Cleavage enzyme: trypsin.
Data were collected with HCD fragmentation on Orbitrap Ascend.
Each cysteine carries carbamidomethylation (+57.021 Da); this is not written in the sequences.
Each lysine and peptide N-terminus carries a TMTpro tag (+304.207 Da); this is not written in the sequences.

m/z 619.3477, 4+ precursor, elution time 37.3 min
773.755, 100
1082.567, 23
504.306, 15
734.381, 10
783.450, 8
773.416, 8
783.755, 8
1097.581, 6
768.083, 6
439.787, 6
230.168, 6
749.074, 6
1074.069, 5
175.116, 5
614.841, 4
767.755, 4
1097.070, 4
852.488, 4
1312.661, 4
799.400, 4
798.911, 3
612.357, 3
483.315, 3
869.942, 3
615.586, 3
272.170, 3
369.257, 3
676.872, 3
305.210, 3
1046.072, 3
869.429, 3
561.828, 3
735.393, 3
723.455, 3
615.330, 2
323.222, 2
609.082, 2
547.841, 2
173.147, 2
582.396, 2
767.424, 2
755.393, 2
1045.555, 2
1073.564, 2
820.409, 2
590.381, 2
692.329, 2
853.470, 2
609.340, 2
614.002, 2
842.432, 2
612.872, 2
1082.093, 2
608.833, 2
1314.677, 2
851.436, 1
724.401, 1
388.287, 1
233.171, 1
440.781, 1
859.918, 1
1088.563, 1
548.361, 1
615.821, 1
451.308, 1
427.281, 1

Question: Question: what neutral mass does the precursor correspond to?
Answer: Computed: 2473.362 Da. Method: (m/z − 1.00728) × 4.

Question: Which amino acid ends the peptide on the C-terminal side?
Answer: The residue is arginine (R).

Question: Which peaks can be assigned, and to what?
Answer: 504.306 [y6++]; 734.381 [b7++]; 768.083 [b12+++ 2nd isotope]; 439.787 [y5++]; 175.116 [y1]; 614.841 [p-H2O++++]; 767.755 [b12+++ isotope]; 798.911 [b8++]; 612.357 [b5++]; 483.315 [b3++]; 369.257 [b1++]; 676.872 [b6++]; 305.210 [cleaved tag]; 869.429 [y12++]; 561.828 [y7++]; 547.841 [b4++]; 767.424 [b12+++]; 755.393 [y10++]; 590.381 [y2-NH3]; 842.432 [b9++]

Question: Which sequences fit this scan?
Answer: KVEEEEDESALKR (99%)

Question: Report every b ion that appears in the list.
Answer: b1, b3, b4, b5, b6, b7, b8, b9 and b12.

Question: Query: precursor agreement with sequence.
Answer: The computed m/z is 619.3534; the error is therefore -9.2 ppm.